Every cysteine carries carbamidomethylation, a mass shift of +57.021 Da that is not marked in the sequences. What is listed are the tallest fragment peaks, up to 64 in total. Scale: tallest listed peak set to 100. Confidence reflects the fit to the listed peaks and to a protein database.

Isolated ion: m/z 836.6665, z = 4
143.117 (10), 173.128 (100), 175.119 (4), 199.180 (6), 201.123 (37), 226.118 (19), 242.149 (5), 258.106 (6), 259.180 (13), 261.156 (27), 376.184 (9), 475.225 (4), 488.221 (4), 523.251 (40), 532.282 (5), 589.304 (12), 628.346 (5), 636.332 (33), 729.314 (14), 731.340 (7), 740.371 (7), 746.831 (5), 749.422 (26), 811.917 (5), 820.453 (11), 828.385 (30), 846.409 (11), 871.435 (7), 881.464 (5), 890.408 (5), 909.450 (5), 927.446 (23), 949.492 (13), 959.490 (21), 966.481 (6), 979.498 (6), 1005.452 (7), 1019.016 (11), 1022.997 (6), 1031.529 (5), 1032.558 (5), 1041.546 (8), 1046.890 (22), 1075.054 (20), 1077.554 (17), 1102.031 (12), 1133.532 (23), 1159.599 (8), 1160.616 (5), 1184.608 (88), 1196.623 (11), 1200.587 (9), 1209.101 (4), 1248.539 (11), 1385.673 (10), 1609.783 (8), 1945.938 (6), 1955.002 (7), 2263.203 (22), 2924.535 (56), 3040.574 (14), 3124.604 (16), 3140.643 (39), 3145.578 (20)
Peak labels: none made
Putative peptide: unknown
Precursor neutral mass: 3342.637 Da

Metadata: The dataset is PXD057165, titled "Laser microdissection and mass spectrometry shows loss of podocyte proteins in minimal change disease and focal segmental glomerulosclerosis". Organism: Homo sapiens. Conditions of this sample: material: kidney glomeruli (laser-microdissected, FFPE biopsy); clinical group: membranous nephropathy. Digestion of the proteins employed trypsin. Tandem mass spectra were obtained on Q Exactive.